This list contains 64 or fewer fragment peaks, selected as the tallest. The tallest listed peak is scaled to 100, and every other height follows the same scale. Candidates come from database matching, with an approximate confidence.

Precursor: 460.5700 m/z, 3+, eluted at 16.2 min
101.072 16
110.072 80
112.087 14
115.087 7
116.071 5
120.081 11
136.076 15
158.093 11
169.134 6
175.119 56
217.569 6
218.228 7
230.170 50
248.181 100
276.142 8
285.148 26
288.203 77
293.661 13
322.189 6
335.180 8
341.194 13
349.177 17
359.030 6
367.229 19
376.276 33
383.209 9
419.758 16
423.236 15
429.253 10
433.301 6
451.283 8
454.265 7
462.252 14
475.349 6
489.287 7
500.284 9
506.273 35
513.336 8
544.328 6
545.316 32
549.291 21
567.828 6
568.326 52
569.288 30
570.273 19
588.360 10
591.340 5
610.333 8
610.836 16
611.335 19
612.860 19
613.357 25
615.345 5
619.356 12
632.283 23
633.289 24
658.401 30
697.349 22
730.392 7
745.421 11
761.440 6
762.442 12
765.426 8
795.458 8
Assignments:
m/z 175.119: y1
m/z 322.189: y2
m/z 423.236: y3
m/z 570.273: y4
m/z 367.229: b1
m/z 454.265: b2
m/z 569.288: b3
m/z 285.148: b3++
m/z 697.349: b4
m/z 349.177: b4++
m/z 158.093: y1-NH3
m/z 506.273: y4-CH4SO
m/z 619.356: y5-CH4SO
m/z 276.142: b3-H2O++
m/z 101.072: immonium Q
m/z 110.072: immonium H
m/z 112.087: immonium R-NH3
m/z 120.081: immonium F
m/z 230.170: cleaved tag
Likeliest peptide: [+229.1629]-HSDQIM[+15.9949]TFR
Probability: 0.99
Formula: C56[13C]4H95N16[15N]O18S
Calculated monoisotopic mass: 1378.6866 Da
Error: +1.1 ppm
Observed mass: 1378.688 Da

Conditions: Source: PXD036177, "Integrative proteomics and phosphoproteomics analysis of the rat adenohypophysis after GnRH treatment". The sample material stems from Rattus norvegicus. The sample: material: adenohypophysis; multiplexed conditions: negative control and GnRH (gonadorelin) treated. Digested with trypsin. Tandem mass spectra were obtained on Q Exactive HF by means of HCD fragmentation.